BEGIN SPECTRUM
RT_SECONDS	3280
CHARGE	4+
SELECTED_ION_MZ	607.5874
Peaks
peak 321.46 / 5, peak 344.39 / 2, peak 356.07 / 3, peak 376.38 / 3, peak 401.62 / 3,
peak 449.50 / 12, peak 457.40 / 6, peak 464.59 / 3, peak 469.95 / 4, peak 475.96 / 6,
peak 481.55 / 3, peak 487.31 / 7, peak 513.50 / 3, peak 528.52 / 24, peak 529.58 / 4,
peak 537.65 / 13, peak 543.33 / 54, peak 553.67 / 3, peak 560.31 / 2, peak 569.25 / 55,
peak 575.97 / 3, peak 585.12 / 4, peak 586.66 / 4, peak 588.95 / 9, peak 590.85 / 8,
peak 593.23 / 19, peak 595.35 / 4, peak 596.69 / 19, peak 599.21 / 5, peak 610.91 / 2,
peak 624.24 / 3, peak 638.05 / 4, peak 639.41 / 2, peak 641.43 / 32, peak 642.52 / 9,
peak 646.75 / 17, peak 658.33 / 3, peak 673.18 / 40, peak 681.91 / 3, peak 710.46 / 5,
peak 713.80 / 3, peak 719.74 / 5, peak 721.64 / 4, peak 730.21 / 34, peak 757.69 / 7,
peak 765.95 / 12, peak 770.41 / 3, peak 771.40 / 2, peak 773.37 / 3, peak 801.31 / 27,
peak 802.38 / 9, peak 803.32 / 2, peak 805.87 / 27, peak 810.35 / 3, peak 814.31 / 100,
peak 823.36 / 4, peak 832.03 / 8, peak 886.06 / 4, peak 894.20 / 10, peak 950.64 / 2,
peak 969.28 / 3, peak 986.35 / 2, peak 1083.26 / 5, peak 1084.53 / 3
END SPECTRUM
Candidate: [TMT6plex]-NLALC[Carbamidomethyl]PANHAPLREQGAIPR (0.99)
Intensity explained: 64%; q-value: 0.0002; Neutral mass: 2426.320 Da; Residues whose order the peaks leave open: L4-C5, P6-A7, H9-A10, P11-R13, E14-Q15, G16-R20
Annotation: b1 = 344.39, b2 = 457.40, y5 = 513.50, b3 = 528.52, b3+i = 529.58, y15^3 = 543.33, y10^2 = 569.25, y16^3 or b14^3 = 596.69, y6 or b4 = 641.43, b10^2 = 646.75, y12^2 = 673.18, y13^2 = 730.21, y7 = 770.41, b5 = 801.31, b5+i = 802.38, y15^2 = 814.31, y16^2 or b14^2 = 894.20, y17^2 = 950.64

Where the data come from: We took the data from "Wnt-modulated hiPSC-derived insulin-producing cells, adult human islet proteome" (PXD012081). Material from Homo sapiens was analysed. Experimental condition: run type: fraction series; material: hiPSC-derived pancreatic endocrine cells and adult pancreatic islets (mixed in TMT pool); extract: basic pH reversed-phase peptide fraction. Peptides were produced with trypsin as the protease. The spectra come from Orbitrap Fusion, and fragmentation was by CID. Fragment m/z values are accurate only to about 0.5.